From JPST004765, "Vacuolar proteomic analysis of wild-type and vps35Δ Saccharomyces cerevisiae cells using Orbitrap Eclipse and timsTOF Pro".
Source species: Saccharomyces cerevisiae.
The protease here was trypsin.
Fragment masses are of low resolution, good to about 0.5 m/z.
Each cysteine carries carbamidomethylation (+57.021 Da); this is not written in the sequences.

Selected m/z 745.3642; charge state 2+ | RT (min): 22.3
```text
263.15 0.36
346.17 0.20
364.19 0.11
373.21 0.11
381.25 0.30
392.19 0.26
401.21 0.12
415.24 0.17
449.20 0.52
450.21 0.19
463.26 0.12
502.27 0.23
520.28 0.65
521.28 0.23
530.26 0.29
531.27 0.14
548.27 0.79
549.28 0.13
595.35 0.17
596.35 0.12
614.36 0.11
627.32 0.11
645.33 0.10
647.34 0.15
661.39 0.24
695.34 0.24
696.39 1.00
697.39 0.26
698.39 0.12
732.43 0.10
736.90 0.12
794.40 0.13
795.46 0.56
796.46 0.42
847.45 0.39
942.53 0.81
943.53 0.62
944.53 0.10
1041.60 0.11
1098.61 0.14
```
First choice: FDEGVFVTDVFSK (near certain)
Modifications: none
Chemical formula: C70H100N14O22
Theoretical neutral mass: 1488.7137 Da
Share of listed intensity explained: 71%
Backbone bonds with an ion: 8 of 12
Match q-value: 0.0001
Labelled peaks: y3 = 381.25, y5 = 595.35, y6 = 696.39, y7 = 795.46, y8 = 942.53, y9 = 1041.60, y10 = 1098.61, y11++ = 614.36, b2 = 263.15, b3 = 392.19, b4 = 449.20, b5 = 548.27, b6 = 695.34, b7 = 794.40, y4-NH3 = 463.26, b5-H2O = 530.26, a5 = 520.28, a3 or y3-NH3 = 364.19, b4 isotope = 450.21, b5 isotope = 549.28, y6 isotope = 697.39, y8 isotope = 943.53